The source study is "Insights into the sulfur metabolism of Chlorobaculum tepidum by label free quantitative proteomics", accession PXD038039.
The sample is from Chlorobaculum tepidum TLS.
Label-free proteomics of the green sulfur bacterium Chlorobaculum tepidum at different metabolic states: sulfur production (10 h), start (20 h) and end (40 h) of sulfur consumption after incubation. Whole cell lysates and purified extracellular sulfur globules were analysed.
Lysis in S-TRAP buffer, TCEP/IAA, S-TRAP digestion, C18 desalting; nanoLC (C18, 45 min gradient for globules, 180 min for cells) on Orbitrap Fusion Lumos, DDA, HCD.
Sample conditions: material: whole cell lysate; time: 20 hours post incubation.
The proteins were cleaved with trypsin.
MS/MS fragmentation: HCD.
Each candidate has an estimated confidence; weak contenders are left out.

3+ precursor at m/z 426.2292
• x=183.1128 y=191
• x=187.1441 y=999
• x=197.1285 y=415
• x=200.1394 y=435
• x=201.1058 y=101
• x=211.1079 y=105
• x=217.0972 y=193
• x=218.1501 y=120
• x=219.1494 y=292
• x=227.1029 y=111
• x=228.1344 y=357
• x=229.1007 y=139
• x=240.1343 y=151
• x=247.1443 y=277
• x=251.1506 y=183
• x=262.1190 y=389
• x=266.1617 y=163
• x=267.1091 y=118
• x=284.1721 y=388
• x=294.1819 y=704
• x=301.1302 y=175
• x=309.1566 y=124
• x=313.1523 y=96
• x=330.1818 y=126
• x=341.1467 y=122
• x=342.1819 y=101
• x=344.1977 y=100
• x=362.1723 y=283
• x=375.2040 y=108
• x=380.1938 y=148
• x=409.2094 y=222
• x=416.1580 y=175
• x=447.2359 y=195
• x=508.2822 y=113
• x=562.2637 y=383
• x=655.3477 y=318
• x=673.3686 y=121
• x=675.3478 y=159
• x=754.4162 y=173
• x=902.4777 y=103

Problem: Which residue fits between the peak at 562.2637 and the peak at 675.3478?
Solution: Gap 113.0841: leucine or isoleucine (L/I), residue mass 113.0841.

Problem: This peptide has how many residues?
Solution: It contains 10 residues.

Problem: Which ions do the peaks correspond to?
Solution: y2 = 284.17 | y3 = 447.24 | y4 = 562.26 | y5 = 675.35 | y7 = 902.48 | y8++ = 508.28 | b2 = 262.12 | b3 = 375.20 | y2-H2O = 266.16 | DYH internal = 416.16

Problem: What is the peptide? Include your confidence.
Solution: FNINLIDYHK [99%]

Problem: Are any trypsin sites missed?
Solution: Missed sites: 0.

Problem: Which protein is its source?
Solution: CDP-diacylglycerol--serine O-phosphatidyltransferase (pssA, Q8KCS3), residues 142 to 151.